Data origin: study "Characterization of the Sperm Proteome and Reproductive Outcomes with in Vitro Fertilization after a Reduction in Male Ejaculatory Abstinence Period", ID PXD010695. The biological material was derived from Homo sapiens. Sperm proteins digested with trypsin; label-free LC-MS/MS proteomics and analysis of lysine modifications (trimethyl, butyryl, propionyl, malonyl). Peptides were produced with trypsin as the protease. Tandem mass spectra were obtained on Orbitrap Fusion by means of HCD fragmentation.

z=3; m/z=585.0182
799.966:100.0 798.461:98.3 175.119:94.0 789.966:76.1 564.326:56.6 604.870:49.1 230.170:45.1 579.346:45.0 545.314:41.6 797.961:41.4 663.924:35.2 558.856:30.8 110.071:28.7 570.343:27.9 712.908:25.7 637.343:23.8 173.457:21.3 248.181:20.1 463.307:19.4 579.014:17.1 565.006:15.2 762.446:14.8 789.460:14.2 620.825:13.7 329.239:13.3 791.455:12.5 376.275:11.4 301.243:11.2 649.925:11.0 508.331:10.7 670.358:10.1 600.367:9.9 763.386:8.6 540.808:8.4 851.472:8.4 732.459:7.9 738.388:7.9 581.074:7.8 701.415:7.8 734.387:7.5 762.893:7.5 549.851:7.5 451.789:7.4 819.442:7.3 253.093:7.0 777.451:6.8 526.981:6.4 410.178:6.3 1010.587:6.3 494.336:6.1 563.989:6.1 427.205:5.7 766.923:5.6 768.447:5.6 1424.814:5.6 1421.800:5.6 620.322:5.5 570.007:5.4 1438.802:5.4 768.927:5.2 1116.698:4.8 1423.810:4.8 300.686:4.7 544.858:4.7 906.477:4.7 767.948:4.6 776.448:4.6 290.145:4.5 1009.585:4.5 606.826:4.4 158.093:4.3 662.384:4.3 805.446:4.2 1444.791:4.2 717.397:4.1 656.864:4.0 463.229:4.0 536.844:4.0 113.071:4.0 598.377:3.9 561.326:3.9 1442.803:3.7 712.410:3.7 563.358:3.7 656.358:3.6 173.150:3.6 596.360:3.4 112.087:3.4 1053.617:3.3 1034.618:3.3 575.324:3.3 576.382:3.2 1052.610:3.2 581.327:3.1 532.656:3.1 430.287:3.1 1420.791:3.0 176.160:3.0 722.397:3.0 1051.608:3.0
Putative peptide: (+229.16)-VTDK(+229.16)LTPIHDR
Conf.: 0.99
Runners-up: none
Modifications: a TMT 6/10/11-plex tag on the N-terminus and a TMT 6/10/11-plex tag on K4
Molecular formula: C72[13C]8H135N19[15N]2O22
Theoretical neutral mass: 1752.0300 Da
Mass error: +1.6 ppm
Organism: Homo sapiens
Measured neutral mass: 1752.033 Da
Stretches of unproven order: P7-I8
Fragment matches: 175.119 is y1, 789.966 is b10++, 604.870 is y8++, 230.170 is tag ion, 579.346 is precursor-NH3+++, 545.314 is b3, 663.924 is b8++, 558.856 is b6++, 110.071 is Imm-H, 712.908 is y10++, 637.343 is y5, 579.014 is precursor-H2O+++, 329.239 is b1, 301.243 is a1, 508.331 is b5++, 851.472 is y7, 732.459 is b9++, 738.388 is y6, 549.851 is b6-H2O++, 451.789 is b4++, 253.093 is int. HD, 410.178 is y3-NH3, 427.205 is y3, 1424.814 is y10, 620.322 is y5-NH3, 1116.698 is b6, 290.145 is y2, 158.093 is y1-NH3, 662.384 is y9++, 463.229 is int. PIHD, 598.377 is b7-H2O++, 596.360 is y8-NH3++, 112.087 is Imm-R-NH3, 430.287 is b2